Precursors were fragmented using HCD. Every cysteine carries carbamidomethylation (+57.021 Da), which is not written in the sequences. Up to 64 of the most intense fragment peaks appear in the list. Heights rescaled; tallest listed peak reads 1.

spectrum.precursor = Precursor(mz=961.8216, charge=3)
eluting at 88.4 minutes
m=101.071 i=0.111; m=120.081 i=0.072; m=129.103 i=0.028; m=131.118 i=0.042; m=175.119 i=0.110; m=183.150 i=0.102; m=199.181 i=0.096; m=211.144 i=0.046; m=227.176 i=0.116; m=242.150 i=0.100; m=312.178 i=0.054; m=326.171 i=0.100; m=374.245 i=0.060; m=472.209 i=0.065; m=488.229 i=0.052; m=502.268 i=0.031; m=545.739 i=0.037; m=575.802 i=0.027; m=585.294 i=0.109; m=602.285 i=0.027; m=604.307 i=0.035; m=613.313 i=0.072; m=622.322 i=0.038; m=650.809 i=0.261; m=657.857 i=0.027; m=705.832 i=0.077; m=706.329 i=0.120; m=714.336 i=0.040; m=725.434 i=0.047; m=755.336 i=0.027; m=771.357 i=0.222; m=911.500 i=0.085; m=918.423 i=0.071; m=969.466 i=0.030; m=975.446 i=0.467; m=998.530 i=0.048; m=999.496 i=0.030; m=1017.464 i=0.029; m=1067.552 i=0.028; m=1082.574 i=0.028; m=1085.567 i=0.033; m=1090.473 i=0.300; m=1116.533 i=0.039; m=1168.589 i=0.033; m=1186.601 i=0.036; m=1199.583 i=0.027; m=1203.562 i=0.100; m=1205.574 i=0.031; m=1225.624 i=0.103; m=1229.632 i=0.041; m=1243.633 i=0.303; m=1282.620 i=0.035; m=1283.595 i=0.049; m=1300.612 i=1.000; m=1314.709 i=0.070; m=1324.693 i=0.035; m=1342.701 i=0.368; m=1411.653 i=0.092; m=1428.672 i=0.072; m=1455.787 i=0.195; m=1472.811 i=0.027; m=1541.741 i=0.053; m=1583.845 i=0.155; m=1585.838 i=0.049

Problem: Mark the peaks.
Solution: 101.071 immonium Q, 120.081 immonium F, 175.119 y1, 183.150 internal PL-CO, 199.181 a2, 211.144 internal PL, 227.176 b2, 242.150 internal LQ, 312.178 y2, 326.171 internal PLD, 374.245 b3, 472.209 y3, 488.229 y8 2+, 545.739 y9 2+, 585.294 y4, 602.285 y10 2+, 613.313 b12-H2O 2+, 622.322 b12 2+, 650.809 y11 2+, 705.832 y12-H2O 2+, 706.329 y12-NH3 2+, 714.336 y5, 725.434 b6, 771.357 y6, 911.500 b8, 918.423 y7, 975.446 y8, 998.530 b9, 1067.552 b10-H2O, 1085.567 b10, 1090.473 y9, 1186.601 b11, 1203.562 y10, 1225.624 b12-H2O, 1243.633 b12, 1283.595 y11-NH3, 1300.612 y11, 1314.709 a13, 1324.693 b13-H2O, 1342.701 b13, 1411.653 y12-NH3, 1428.672 y12, 1455.787 b14, 1541.741 y13, 1583.845 b15

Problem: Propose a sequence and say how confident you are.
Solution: LLFLTHGESSTGVLQPLDGFGELCHR [99%]